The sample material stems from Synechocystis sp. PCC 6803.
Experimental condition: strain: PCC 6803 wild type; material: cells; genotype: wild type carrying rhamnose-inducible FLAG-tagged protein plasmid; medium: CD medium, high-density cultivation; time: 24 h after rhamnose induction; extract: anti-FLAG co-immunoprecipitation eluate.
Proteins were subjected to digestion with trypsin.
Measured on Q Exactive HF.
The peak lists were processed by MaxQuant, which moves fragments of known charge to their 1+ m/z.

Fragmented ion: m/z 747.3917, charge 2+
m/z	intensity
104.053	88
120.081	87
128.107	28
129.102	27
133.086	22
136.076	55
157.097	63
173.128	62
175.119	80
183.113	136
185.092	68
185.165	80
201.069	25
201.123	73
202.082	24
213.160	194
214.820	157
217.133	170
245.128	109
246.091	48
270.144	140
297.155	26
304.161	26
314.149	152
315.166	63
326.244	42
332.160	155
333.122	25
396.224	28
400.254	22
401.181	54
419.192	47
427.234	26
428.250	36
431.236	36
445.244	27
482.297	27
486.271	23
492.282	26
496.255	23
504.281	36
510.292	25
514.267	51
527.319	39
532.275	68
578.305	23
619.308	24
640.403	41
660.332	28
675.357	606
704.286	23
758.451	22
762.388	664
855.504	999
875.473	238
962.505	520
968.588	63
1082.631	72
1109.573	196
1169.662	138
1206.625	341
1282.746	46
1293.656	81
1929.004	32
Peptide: VTSPFSLSPFGQAR [very strong, 99%]
Mass error: +0.9 ppm
Bond coverage: 10 of 13
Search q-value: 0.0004
From protein: Probable phosphoketolase (slr0453, P74690)
Position in protein: 2-15
Order not fixed by the main ion series: V1-T2, G11-A13
Marked peaks: imm(F) = 120.081; internal SP-CO = 157.097; a2+ = 173.128; y1+ = 175.119; b2-H2O+ = 183.113; internal SP = 185.092; b2+ = 201.123; internal PF-CO = 217.133; internal PF = 245.128; b3-H2O+ = 270.144; internal SPF-H2O = 314.149; internal SPF = 332.160; internal SPFS = 419.192; y4+ = 431.236; internal PFSL = 445.244; a5+ = 504.281; b5-H2O+ = 514.267; b5+ = 532.275; y5+ = 578.305; b6+ = 619.308; y6+ = 675.357; y7+ = 762.388; y8+ = 875.473; y9+ = 962.505; y10+ = 1109.573; y11+ = 1206.625; y12+ = 1293.656